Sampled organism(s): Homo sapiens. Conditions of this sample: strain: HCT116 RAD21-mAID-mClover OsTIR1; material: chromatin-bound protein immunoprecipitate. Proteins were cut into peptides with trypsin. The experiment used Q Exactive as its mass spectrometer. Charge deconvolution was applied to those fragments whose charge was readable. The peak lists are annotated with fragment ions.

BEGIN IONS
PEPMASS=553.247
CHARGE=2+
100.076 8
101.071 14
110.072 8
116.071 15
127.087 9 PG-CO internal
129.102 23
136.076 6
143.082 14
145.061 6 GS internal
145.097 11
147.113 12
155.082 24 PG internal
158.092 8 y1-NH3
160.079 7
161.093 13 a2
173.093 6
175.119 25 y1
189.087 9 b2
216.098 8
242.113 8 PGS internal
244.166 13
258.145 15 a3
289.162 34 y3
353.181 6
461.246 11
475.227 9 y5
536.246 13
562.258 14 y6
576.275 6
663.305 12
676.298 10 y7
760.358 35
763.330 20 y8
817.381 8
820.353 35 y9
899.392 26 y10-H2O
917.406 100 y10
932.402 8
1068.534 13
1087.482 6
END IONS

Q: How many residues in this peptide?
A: Number of residues: 12.

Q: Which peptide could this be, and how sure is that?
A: STPGSNSADGGR
Posterior probability: 0.99